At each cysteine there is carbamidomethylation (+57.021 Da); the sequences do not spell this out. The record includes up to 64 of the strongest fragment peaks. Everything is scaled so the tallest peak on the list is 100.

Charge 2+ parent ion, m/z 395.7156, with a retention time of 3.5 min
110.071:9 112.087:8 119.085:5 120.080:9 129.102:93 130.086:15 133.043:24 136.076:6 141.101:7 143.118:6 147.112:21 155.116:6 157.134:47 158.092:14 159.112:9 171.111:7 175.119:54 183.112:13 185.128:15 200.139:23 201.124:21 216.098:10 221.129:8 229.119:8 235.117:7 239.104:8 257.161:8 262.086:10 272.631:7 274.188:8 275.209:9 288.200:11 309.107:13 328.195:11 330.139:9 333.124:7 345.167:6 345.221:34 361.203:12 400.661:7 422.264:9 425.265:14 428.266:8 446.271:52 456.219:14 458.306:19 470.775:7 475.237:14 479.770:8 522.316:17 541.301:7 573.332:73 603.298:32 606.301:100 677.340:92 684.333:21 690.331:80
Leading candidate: LACTAVR
Estimated confidence: very strong, 99%
Modifications: only the fixed ones
Calculated mass: 789.4167 Da
Residues the ladder does not order: none
Assigned peaks:
110.071 9 ?
112.087 8 imm R-NH3
119.085 5 ?
120.080 9 ?
129.102 93 ?
130.086 15 ?
133.043 24 imm C(cam)
136.076 6 ?
141.101 7 ?
143.118 6 ?
147.112 21 ?
155.116 6 ?
157.134 47 a2
158.092 14 y1-NH3
159.112 9 ?
171.111 7 ?
175.119 54 y1
183.112 13 ?
185.128 15 b2
200.139 23 ?
201.124 21 ?
216.098 10 ?
221.129 8 ?
229.119 8 ?
235.117 7 ?
239.104 8 ?
257.161 8 y2-NH3
262.086 10 ?
272.631 7 ?
274.188 8 y2
275.209 9 ?
288.200 11 ?
309.107 13 ?
328.195 11 y3-NH3
330.139 9 ?
333.124 7 internal ACT
345.167 6 ?
345.221 34 y3
361.203 12 ?
400.661 7 ?
422.264 9 ?
425.265 14 ?
428.266 8 y4-H2O
446.271 52 y4
456.219 14 ?
458.306 19 ?
470.775 7 ?
475.237 14 ?
479.770 8 ?
522.316 17 ?
541.301 7 ?
573.332 73 ?
603.298 32 ?
606.301 100 y5
677.340 92 y6
684.333 21 ?
690.331 80 ?

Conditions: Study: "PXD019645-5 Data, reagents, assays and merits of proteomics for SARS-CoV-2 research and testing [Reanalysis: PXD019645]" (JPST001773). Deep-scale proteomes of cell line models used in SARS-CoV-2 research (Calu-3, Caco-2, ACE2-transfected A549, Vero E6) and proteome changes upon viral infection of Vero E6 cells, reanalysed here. Cleavage enzyme: trypsin. Mass spectrometer used: Orbitrap Fusion Lumos.